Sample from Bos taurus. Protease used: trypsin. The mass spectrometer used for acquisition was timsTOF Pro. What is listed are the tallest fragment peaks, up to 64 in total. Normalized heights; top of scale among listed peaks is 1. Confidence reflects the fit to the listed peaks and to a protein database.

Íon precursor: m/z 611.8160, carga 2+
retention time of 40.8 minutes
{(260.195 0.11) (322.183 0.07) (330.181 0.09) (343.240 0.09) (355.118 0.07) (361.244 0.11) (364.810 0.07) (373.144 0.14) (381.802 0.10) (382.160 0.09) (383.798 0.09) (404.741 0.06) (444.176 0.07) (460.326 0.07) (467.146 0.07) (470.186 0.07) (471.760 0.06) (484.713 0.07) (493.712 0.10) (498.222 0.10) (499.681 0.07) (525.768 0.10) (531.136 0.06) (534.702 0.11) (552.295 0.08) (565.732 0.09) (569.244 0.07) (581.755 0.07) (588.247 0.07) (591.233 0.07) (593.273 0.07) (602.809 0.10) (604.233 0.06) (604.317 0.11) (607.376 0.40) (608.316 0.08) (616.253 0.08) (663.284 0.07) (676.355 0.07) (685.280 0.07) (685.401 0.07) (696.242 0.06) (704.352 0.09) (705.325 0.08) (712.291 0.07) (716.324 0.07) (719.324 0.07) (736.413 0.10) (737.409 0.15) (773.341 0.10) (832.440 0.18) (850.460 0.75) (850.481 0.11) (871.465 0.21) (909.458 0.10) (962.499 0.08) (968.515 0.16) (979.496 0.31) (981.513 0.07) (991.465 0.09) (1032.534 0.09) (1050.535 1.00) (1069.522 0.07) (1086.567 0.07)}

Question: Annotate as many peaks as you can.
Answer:
y9: 1050.535
y7: 850.460
y5: 607.376
y8: 979.496
y7-H2O: 832.440
y3: 361.244
y2: 260.195
y9 2+: 525.768
y6: 736.413
parent-H2O 2+: 602.809
y9-H2O: 1032.534
b6: 616.253
b5-NH3: 470.186

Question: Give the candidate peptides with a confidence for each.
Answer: TAAENEFVTLK (prob. 99%)

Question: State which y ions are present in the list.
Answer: y2, y3, y5, y6, y7, y8 and y9.

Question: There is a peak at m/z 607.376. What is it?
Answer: The m/z 607.376 peak is y5, meaning the last 5 residues (FVTLK), charge 1+.

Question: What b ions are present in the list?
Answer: b6.

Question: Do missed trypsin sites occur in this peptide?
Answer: None.